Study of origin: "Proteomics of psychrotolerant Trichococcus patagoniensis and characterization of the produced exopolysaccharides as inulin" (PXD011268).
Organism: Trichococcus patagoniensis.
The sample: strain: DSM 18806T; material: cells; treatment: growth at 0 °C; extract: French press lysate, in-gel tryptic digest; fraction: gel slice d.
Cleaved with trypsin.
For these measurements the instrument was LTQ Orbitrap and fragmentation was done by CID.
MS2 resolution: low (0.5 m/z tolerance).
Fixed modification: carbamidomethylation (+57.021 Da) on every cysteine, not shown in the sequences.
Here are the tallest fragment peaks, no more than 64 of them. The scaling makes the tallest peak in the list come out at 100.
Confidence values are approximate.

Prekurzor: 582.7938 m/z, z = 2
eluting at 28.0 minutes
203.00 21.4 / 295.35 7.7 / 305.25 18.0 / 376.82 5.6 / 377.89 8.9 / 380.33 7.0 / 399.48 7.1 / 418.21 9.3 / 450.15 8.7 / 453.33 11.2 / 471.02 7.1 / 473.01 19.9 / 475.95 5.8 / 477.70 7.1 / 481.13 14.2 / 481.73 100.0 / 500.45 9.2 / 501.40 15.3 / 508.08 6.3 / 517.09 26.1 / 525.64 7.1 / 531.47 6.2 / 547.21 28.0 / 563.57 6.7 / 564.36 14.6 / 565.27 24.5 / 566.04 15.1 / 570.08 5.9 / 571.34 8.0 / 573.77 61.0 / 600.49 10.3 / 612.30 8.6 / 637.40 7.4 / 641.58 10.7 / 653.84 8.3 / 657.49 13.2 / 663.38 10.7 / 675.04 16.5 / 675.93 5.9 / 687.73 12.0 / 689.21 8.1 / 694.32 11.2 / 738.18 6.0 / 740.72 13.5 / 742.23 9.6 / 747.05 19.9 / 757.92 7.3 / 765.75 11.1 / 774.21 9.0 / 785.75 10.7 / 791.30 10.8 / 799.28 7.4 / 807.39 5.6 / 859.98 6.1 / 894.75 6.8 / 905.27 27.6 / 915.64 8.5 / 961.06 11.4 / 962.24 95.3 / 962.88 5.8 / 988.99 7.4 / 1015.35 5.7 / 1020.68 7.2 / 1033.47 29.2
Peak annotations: y3 = 305.25 | y4 = 418.21 | y5 = 547.21 | y6 = 694.32 | y8 = 905.27 | y8 2+ = 453.33 | y9 = 962.24 | y9 2+ = 481.73 | y10 = 1033.47 | y10 2+ = 517.09 | b2 = 203.00 | b5 = 471.02 | b7 = 747.05 | y7-NH3 = 791.30 | y10-H2O = 1015.35 | precursor-H2O 2+ = 573.77
Sequence: MAGPNFELTGK (near certain, 99%)
Modified residues: none
Molecular formula: C51H81N13O16S
Error: +7.3 ppm
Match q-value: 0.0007
Protein match: 1-(5-phosphoribosyl)-5-[(5-phosphoribosylamino)methylideneamino] imidazole-4-carboxamide isomerase (hisA, A0A2T5IDA0)
Species: Trichococcus patagoniensis
Observed mass: 1163.573 Da
Residues whose order the peaks leave open: P4-N5, T9-K11